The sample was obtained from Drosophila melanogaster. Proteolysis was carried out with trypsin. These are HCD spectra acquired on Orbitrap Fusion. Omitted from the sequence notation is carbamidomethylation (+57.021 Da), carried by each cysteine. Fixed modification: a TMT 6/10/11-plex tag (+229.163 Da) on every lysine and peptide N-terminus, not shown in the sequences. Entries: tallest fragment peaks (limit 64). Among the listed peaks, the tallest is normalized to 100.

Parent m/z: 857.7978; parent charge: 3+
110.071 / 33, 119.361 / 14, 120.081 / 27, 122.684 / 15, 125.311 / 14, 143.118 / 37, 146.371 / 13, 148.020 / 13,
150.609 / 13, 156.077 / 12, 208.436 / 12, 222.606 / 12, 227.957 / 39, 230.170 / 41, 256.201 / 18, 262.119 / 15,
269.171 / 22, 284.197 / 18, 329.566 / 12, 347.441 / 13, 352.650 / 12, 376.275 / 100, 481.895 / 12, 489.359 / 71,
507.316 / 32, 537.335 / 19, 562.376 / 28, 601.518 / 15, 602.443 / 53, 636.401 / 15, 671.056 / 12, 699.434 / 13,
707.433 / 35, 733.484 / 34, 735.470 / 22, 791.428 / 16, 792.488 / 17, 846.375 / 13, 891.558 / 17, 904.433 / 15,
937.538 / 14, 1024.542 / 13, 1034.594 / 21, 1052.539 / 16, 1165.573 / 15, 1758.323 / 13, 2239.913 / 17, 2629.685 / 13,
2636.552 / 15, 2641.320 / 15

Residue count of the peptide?
Residues: 20.

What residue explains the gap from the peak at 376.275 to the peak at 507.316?
Gap 131.041: methionine (M), residue mass 131.040.

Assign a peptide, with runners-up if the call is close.
VHAVVGVLSDDTDPMVTVMK (strong)

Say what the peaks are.
y1 at 376.28; cleaved tag at 230.17; y4 at 707.43; immonium H at 110.07; y2 at 507.32; b3^2+ at 269.17; b5 at 735.47; y7 at 1034.59; b3 at 537.34; b6 at 792.49; b7 at 891.56; b4 at 636.40; y6 at 937.54

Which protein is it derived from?
26S proteasome regulatory subunit 4 (Rpt2, P48601), residues 155 to 174.